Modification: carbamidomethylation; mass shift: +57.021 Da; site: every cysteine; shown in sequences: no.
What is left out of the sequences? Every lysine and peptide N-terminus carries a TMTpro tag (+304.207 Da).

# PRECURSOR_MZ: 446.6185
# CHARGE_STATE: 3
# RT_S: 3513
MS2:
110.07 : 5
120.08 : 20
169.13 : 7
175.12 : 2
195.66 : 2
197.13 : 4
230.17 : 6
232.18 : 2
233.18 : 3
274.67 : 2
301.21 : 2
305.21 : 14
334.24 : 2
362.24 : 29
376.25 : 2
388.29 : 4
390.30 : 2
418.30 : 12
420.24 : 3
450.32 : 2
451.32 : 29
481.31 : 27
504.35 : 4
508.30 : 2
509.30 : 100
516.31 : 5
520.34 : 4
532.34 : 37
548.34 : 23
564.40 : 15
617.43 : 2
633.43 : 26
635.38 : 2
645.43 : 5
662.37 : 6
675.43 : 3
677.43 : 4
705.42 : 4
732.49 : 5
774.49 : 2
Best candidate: GFPVLS[Dehydrated]K
Match probability: 0.90
Chemical formula: C52[13C]14H106N10[15N]4O14; Theoretical neutral mass: 1336.8364 Da; Precursor mass error: -2.0 ppm; Intensity explained: 64%; Backbone bonds with an ion: 6 of 6; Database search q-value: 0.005; Species: Homo sapiens; Precursor neutral mass: 1336.834 Da; Residues the ladder does not order: none
Ions assigned: 120.08 (Imm-F), 169.13 (int. PV-CO), 197.13 (int. PV), 305.21 (whole tag), 334.24 (a1), 362.24 (b1), 451.32 (y1), 481.31 (a2), 509.30 (b2), 520.34 (y2), 633.43 (y3), 677.43 (a4), 705.42 (b4), 732.49 (y4)

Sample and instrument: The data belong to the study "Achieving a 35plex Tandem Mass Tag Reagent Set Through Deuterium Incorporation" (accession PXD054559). The biological material was derived from Homo sapiens. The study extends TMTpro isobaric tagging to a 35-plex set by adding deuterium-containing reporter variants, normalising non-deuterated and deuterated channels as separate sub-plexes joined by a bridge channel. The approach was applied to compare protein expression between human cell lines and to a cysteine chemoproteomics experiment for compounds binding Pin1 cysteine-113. Sample conditions: material: cells. Digested with trypsin. Fragmented by HCD.